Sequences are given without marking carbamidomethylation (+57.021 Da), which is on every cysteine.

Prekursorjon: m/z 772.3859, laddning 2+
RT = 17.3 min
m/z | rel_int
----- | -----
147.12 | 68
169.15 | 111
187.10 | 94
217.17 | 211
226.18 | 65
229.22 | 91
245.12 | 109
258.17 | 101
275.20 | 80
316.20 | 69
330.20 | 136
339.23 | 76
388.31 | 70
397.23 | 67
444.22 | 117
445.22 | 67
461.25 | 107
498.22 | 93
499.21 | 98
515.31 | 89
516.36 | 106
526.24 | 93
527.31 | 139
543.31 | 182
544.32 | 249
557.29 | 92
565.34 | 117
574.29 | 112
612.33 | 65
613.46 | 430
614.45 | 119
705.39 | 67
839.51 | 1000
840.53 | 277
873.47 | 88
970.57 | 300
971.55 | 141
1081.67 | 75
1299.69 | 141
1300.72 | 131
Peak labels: 147.12 [y1 +K]; 275.20 [y2 +Q]; 388.31 [y3 +I]; 516.36 [y4 +Q]; 613.46 [y5 +P]; 839.51 [y7 +PE]; 970.57 [y8 +M]; 1299.69 [y11 +SNQ]; 245.12 [b2 +IM]; 574.29 [b5 +SNQ]; 705.39 [b6 +M]; 258.17 [y2-NH3]; 1081.67 [y9-NH3]; 557.29 [b5-NH3]; 217.17 [a2]; 614.45 [y5 iso1]; 840.53 [y7 iso1]; 971.55 [y8 iso1]; 1300.72 [y11 iso1]
Best hit: IMSNQMPEPQIQK, 0.99
PTMs: none
Chemical formula: C65H110N18O21S2
Theoretical neutral mass: 1542.7534 Da
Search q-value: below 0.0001
Organism: Nitrosopumilus maritimus
Neutral mass: 1542.757 Da

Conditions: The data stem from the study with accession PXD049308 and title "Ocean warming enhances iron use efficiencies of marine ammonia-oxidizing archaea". Species: Nitrosopumilus maritimus SCM1. Sample details: strain: SCM1; material: whole cells; medium: trace metal clean medium with 1 mM ammonia. The digest was prepared with trypsin. MS instrument: Orbitrap Fusion. Expect fragment mass errors of up to 0.5 m/z.